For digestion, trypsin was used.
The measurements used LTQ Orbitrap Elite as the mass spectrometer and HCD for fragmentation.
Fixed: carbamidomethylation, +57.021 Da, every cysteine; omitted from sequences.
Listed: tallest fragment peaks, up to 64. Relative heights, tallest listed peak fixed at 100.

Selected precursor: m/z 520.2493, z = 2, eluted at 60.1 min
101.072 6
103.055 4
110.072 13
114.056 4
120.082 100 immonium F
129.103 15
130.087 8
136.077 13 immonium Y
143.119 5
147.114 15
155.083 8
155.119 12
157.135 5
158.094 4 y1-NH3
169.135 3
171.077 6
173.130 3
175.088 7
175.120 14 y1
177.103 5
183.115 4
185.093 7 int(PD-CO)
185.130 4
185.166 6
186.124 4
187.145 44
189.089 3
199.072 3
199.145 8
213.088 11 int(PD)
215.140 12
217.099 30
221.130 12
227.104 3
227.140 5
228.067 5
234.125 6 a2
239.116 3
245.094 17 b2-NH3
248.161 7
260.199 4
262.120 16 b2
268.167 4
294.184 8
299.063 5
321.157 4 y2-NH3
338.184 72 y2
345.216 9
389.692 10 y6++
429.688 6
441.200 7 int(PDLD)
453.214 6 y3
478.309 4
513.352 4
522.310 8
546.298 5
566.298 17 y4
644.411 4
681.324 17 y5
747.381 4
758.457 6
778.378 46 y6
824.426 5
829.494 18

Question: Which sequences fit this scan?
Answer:
#1 FNPDLDYR (prob. 0.99)

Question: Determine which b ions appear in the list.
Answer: b2.

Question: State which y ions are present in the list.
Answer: y1, y2, y3, y4, y5 and y6.

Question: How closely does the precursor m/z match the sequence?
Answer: The mass error is +6.7 ppm, as the calculated m/z is 520.2458.